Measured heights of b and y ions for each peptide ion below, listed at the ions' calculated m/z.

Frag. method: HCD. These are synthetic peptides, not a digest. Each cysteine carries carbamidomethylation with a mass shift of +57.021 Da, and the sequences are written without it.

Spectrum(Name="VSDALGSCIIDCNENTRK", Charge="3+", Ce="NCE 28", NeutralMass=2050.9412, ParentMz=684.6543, mz_values=[147.113, 187.108, 302.135, 373.172, 486.256, 575.269, 647.347, 711.827, 755.343, 761.390, 783.854, 840.396, 875.914, 921.421, 933.428, 976.944, 1036.448, 1149.532], intensity_values=[11, 24, 17, 14, 16, 4, 3, 11, 16, 4, 100, 43, 30, 14, 52, 54, 11, 10], label=["y1", "b2", "b3", "b4", "b5", "y9++", "y5", "y11++", "y12++", "y6", "y13++", "y14++", "y15++", "y7", "y16++", "y17++", "y8", "y9"])

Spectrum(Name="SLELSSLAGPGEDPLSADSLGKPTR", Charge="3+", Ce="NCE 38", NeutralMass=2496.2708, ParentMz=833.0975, mz_values=[175.119, 201.123, 276.167, 330.166, 373.219, 437.243, 443.250, 501.314, 516.278, 530.282, 558.336, 621.346, 671.420, 678.859, 758.452, 820.418, 848.929, 873.479, 884.447, 944.516, 1031.548, 1144.632, 1241.685, 1356.712, 1485.754, 1542.776], intensity_values=[21, 100, 3, 70, 68, 2, 14, 10, 7, 3, 28, 18, 9, 5, 49, 10, 8, 19, 4, 22, 36, 10, 78, 12, 2, 4], label=["y1", "b2", "y2", "b3", "y3", "y8++", "b4", "y4", "y10++", "b5", "y5", "y12++", "y6", "y13++", "y7", "y16++", "y17++", "y8", "y18++", "y9", "y10", "y11", "y12", "y13", "y14", "y15"])

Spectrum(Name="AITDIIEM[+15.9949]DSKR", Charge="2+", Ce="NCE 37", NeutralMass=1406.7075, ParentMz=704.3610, mz_values=[175.119, 185.128, 286.176, 303.214, 390.246, 401.203, 504.263, 505.273, 514.287, 612.300, 781.351, 894.435, 1007.519, 1122.546, 1223.594], intensity_values=[58, 100, 8, 5, 59, 56, 9, 10, 8, 10, 52, 56, 24, 11, 22], label=["y1", "b2", "b3", "y2", "y3", "b4", "y8++", "y4", "b5", "y10++", "y6", "y7", "y8", "y9", "y10"])

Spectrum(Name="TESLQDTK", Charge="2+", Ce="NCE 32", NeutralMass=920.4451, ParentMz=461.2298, mz_values=[147.113, 231.098, 248.160, 318.130, 363.187, 491.246, 604.330, 691.362, 820.405], intensity_values=[16, 39, 37, 4, 18, 14, 14, 100, 15], label=["y1", "b2", "y2", "b3", "y3", "y4", "y5", "y6", "y7"])

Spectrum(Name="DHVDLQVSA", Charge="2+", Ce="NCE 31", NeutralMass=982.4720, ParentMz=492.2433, mz_values=[177.087, 253.093, 352.162, 467.188, 580.273, 708.331, 807.400], intensity_values=[73, 38, 23, 37, 68, 100, 20], label=["y2", "b2", "b3", "b4", "b5", "b6", "b7"])

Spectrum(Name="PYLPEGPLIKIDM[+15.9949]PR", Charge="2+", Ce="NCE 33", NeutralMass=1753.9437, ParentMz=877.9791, mz_values=[175.119, 261.123, 272.172, 374.207, 419.207, 471.260, 534.234, 549.821, 578.331, 600.303, 642.853, 647.318, 657.324, 691.379, 747.921, 775.413, 829.453, 867.461, 888.497, 980.545, 1001.581, 1098.634, 1155.655, 1221.724, 1284.698, 1336.751, 1381.751, 1494.835], intensity_values=[2, 100, 4, 24, 13, 3, 4, 4, 17, 2, 4, 8, 2, 82, 21, 16, 2, 1, 6, 1, 1, 10, 12, 2, 5, 2, 44, 2], label=["y1", "b2", "y2", "b3", "y3", "b4", "y4", "y9++", "y10++", "b5", "y11++", "y5", "b6", "y12++", "y13++", "y6", "y14++", "b8", "y7", "b9", "y8", "y9", "y10", "b11", "y11", "b12", "y12", "y13"])

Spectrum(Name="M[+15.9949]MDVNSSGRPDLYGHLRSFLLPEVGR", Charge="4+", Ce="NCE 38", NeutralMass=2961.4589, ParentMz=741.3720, mz_values=[175.119, 232.140, 279.083, 279.156, 331.209, 394.110, 460.251, 557.304, 643.883, 670.388, 712.412, 740.923, 757.078, 783.472, 786.089, 822.454, 824.103, 857.126, 878.996, 895.468, 930.541, 936.510, 985.036, 1017.573, 1063.087, 1178.630], intensity_values=[77, 11, 31, 5, 68, 36, 7, 58, 7, 15, 7, 10, 7, 20, 31, 17, 59, 47, 64, 100, 12, 13, 63, 34, 5, 8], label=["y1", "y2", "b2", "y5++", "y3", "b3", "y4", "y5", "y11++", "y6", "y12++", "y13++", "y20+++", "y7", "y21+++", "y14++", "y22+++", "y23+++", "y15++", "y24+++", "y8", "y16++", "y17++", "y9", "y18++", "y21++"])

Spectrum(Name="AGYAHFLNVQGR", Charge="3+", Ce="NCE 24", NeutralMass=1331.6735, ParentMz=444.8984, mz_values=[129.066, 175.119, 180.603, 230.137, 232.140, 250.616, 287.159, 292.129, 324.150, 343.701, 360.199, 380.692, 437.714, 459.267, 485.764, 487.248, 500.225, 521.283, 573.310, 602.815, 631.325, 647.294, 686.394, 760.378, 833.463, 874.421, 970.522, 973.489], intensity_values=[12, 2, 1, 6, 16, 1, 1, 2, 2, 1, 47, 2, 8, 19, 18, 3, 3, 22, 20, 55, 100, 5, 9, 8, 12, 22, 2, 3], label=["b2", "y1", "y3++", "y4++", "y2", "b5++", "y5++", "b3", "b6++", "y6++", "y3", "b7++", "b8++", "y4", "y8++", "b9++", "b5", "y9++", "y5", "y10++", "y11++", "b6", "y6", "b7", "y7", "b8", "y8", "b9"])